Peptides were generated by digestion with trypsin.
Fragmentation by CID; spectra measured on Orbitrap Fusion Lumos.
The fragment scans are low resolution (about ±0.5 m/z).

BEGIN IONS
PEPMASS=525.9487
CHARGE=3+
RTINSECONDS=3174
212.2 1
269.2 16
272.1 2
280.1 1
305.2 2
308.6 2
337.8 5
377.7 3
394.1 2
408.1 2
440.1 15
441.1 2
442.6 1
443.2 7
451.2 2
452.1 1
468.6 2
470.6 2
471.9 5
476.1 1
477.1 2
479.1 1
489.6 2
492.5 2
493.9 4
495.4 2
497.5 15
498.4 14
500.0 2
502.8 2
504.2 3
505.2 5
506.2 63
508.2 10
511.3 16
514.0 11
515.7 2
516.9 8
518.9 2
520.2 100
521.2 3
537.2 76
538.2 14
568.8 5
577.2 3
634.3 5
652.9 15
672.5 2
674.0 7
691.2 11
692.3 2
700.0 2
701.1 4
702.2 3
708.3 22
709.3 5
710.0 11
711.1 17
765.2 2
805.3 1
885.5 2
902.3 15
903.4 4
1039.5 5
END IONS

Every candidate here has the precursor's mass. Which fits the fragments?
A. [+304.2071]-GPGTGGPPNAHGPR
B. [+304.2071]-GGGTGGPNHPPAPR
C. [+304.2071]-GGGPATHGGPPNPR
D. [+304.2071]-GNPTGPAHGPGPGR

The peptide is [+304.2071]-GGGTGGPNHPPAPR (B). Looking at matched b and y ions, we get 9 for A, 20 for B, 6 for C and 7 for D.

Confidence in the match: high
Annotated peaks:
269.2 → y5++
272.1 → y2+
337.8 → y6++
440.1 → y4+
441.1 → y4+ iso1
471.9 → y9++
511.3 → b9-H2O++
537.2 → y5+
538.2 → y5+ iso1
568.8 → b10++
577.2 → b4+
634.3 → b5+
652.9 → b12++
691.2 → b6+
902.3 → b8+
903.4 → b8+ iso1
1039.5 → b9+